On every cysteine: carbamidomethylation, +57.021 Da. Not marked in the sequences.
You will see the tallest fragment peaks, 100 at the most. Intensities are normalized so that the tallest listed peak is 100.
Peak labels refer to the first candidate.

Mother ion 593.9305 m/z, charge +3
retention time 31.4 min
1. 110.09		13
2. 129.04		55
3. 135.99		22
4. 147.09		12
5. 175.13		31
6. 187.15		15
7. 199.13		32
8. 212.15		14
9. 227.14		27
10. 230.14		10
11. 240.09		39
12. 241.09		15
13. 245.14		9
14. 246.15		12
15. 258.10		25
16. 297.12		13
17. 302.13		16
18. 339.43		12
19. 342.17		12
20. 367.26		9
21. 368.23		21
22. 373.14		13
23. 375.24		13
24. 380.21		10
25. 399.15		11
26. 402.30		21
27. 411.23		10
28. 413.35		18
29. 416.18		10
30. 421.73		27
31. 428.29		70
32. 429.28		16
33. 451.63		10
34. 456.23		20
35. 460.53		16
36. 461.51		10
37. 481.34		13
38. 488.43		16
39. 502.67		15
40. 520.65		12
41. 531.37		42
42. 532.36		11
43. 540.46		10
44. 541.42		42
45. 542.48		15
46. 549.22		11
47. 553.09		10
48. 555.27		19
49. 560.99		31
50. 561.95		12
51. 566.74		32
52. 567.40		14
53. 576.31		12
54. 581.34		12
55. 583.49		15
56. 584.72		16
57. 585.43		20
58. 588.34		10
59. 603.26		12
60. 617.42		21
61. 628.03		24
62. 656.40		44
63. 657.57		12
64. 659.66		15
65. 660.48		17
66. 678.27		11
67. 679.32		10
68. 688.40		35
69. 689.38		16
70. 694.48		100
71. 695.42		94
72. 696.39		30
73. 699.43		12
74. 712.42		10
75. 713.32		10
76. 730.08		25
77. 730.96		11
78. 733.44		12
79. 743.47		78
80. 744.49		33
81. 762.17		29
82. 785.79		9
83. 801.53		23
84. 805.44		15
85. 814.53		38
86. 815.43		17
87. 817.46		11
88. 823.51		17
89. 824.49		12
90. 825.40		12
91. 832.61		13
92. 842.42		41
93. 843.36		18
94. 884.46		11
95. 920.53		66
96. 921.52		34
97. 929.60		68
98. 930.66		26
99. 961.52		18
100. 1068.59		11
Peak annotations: 175.13 is y1+ +R | 402.30 is y3+ +NL | 531.37 is y4+ +E | 694.48 is y5+ +Y | 823.51 is y6+ +E | 920.53 is y7+ +P | 733.44 is y11++ | 762.17 is y12++ +G | 258.10 is b2+ +EQ | 240.09 is b2-H2O+ | 581.34 is b5-H2O+ | 230.14 is a2+ | 110.09 is imm. H | 135.99 is imm. Y | 532.36 is y4+ M+1 | 824.49 is y6+ M+1 | 921.52 is y7+ M+1
Sequences that fit:
1) EQGFHNM[Oxidation]PEYENLR	confident, 99%
PTMs: oxidation on M7; Monoisotopic mass: 1778.7682 Da; Intensity explained: 23%; Protein match: Protein transport protein SEC23 (TGME49_291680, A0A125YTJ1); Position in protein: 686-699

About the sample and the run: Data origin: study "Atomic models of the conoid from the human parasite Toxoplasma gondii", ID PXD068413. Organism of origin: Toxoplasma gondii. Digested with trypsin. Instrument used: Orbitrap Eclipse. Fragment masses are of low resolution, good to about 0.5 m/z.